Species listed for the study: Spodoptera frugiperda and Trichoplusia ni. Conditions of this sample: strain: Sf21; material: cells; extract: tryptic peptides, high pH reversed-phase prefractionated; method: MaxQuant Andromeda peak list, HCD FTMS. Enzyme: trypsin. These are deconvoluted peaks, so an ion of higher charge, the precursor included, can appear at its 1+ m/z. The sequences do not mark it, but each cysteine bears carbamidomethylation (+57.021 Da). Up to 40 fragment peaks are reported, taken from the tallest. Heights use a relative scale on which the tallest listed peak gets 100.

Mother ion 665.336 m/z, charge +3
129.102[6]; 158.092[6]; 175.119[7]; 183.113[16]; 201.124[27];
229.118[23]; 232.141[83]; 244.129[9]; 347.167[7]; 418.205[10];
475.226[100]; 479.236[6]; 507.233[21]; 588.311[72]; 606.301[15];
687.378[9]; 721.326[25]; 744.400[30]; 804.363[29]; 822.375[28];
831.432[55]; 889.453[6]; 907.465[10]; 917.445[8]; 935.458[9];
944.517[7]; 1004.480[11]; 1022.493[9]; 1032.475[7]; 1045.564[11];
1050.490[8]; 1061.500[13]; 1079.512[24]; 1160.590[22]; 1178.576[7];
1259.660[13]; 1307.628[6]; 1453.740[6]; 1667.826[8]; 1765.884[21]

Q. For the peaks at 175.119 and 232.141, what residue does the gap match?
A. The spacing comes out at 57.022. That corresponds to glycine (G), residue mass 57.021.

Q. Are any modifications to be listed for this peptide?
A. No, nothing to report.

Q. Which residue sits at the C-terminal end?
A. R, that is, arginine.

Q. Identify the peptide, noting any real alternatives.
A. IDPSQGHVDTISGVLGADGR
Certainty: 0.99

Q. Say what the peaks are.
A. 158.092 is y1-17; 175.119 is y1; 201.124 is a2; 229.118 is b2; 232.141 is y2; 244.129 is internal-SGV; 347.167 is y3; 418.205 is y4; 475.226 is y5; 507.233 is internal-PSQGH; 588.311 is y6; 606.301 is internal-PSQGHV; 687.378 is y7; 744.400 is y8; 831.432 is y9; 944.517 is y10; 1022.493 is a10; 1032.475 is b10-18; 1045.564 is y11; 1050.490 is b10; 1160.590 is y12; 1259.660 is y13; 1307.628 is b13; 1453.740 is y15; 1765.884 is y18

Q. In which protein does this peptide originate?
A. Protein 4.1 homolog isoform X1 (LOC118277426, A0A9R0DGM8, Spodoptera frugiperda), residues 1829 to 1848 (shared; other genes: 1).

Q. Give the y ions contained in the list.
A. y1, y2, y3, y4, y5, y6, y7, y8, y9, y10, y11, y12, y13, y15 and y18.

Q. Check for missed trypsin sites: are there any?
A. There are none.

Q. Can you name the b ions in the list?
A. b2, b10 and b13.